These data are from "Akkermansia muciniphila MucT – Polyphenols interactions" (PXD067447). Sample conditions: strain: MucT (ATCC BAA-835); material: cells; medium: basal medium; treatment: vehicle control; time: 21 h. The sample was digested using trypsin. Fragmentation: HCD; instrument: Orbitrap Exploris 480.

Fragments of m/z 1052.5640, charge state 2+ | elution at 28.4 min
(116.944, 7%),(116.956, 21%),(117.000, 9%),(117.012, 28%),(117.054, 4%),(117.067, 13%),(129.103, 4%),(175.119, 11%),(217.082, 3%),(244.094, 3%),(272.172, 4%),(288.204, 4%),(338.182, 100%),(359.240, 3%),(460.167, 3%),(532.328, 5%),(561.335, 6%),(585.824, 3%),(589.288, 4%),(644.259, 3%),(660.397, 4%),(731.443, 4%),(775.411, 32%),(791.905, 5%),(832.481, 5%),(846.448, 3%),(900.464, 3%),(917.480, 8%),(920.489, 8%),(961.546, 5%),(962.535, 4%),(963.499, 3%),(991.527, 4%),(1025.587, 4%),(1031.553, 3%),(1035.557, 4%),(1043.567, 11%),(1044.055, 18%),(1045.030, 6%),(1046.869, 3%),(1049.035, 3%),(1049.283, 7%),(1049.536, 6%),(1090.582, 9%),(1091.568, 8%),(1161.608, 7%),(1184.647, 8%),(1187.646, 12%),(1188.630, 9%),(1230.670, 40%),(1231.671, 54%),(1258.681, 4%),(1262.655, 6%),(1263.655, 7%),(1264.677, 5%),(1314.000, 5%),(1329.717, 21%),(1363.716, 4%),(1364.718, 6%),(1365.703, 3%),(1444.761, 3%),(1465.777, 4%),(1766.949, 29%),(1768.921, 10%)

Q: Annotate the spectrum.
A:
175.12,y1
338.18,y2
920.49,y8
991.53,y9
1090.58,y10
1187.65,y11
1258.68,y12
1329.72,y13
1444.76,y14
532.33,b4
775.41,b6
846.45,b7
917.48,b8
1184.65,b11
1766.95,b17
900.46,b8-NH3
1264.68,b12-NH3
1043.57,parent-H2O²⁺
1044.06,parent-NH3²⁺
244.09,int QD

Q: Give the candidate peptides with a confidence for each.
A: YVIRQDAAPVAPISGIDYR
Assignment confidence: 99%

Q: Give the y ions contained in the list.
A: y1, y2, y8, y9, y10, y11, y12, y13 and y14.

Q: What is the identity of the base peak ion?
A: The peak at m/z 338.182 is y2: the last 2 residues (YR), charge 1+.

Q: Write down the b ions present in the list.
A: b4, b6, b7, b8, b11 and b17.